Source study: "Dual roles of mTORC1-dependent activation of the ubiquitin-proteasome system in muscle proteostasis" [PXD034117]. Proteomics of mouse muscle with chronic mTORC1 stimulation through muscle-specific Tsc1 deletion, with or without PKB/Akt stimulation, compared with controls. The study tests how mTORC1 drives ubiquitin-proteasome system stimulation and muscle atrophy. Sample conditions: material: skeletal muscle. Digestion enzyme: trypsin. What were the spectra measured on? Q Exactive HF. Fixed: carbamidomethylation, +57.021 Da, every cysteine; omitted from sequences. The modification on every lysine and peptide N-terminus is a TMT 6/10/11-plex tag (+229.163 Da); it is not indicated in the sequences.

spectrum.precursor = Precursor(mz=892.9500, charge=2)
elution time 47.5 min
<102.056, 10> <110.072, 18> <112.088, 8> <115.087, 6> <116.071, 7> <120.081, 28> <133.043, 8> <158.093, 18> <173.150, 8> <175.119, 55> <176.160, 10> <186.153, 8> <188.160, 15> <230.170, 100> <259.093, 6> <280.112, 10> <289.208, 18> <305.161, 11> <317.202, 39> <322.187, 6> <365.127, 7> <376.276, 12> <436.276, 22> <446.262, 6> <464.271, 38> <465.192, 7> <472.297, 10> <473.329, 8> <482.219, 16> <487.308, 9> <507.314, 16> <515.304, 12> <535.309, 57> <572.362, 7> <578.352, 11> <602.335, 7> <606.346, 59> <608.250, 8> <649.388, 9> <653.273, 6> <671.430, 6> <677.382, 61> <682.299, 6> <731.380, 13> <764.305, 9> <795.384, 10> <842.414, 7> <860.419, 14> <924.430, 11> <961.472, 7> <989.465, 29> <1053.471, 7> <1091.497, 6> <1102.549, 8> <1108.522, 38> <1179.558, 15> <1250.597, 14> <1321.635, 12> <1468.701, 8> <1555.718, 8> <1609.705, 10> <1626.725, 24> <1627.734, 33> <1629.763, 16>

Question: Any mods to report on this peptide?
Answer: Nope.

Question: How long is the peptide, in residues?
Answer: Peptide length = 15 residues.

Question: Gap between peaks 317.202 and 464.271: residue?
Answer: The residue mass of phenylalanine (F) is 147.068, which matches the gap of 147.069.

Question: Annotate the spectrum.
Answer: y1 +R at 175.119; y8 at 924.430; y11 +APS at 1179.558; y12 +A at 1250.597; y13 +A at 1321.635; y14 +F at 1468.701; b1 +S at 317.202; b2 +F at 464.271; b3 +A at 535.309; b4 +A at 606.346; b5 +A at 677.382; b9 at 1108.522; y1-NH3 at 158.093; y10-NH3 at 1091.497; b2-H2O at 446.262; a1 at 289.208; a2 at 436.276; a3 at 507.314; a4 at 578.352; a5 at 649.388; int. CGF at 365.127; imm. R-NH3 at 112.088; imm. F at 120.081; imm. C(cam) at 133.043; whole tag at 230.170

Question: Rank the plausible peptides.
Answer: SFAAAPSSCGFQVAR (0.99)

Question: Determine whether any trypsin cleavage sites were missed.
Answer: Zero.